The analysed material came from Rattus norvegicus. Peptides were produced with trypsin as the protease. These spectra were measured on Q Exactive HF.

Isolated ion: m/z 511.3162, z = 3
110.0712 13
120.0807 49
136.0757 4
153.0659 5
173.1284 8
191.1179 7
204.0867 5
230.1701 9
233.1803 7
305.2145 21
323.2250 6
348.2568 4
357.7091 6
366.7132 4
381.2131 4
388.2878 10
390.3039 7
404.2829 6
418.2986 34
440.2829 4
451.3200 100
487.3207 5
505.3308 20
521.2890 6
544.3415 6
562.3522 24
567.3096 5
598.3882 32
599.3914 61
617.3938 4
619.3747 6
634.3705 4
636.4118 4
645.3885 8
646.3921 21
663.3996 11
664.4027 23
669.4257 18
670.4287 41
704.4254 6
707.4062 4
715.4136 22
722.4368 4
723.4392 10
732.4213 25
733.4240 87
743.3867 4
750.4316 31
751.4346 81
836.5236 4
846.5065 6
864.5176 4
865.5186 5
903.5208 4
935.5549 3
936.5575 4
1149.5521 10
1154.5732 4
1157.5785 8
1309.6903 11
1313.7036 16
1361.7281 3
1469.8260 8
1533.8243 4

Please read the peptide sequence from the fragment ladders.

The 3+ precursor at m/z 511.3162 corresponds to a neutral mass of 1530.927 Da.

Starting from water plus a proton (19.018), the y series reads from the C-terminus:
y1 451.3200: +432.3022 = K(+304.21)
y2 598.3882: +147.0682 = F
y3 669.4257: +71.0375 = A
From the last y ion to the intact peptide (MH+): 862.51 = residues not identified by this step

b ladder from the N-terminus, baseline proton = 1.007:
b1 418.2986: +417.2913 = L/I with the terminal +304.21
b2 505.3308: +87.0322 = S
b3 562.3522: +57.0214 = G
b4 663.3996: +101.0474 = T
b5 750.4316: +87.0320 = S

Across the two ladders, b 750.4316 to the complement of y 669.4257: 113.08 = L/I

Spectrum assigned to (tmtpro)-ISGTSIAFK(tmtpro) (calc. 1530.927 Da). Note that the steps do not separate L from I.

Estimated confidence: 0.99
Ion assignments: 451.3200 = y1; 120.0807 = immonium F; 418.2986 = b1; 598.3882 = y2; 750.4316 = b5; 732.4213 = b5-H2O; 562.3522 = b3; 305.2145 = whole tag; 505.3308 = b2; 669.4257 = y3; 663.3996 = b4; 645.3885 = b4-H2O; 390.3039 = a1; 544.3415 = b3-H2O; 487.3207 = b2-H2O; 722.4368 = a5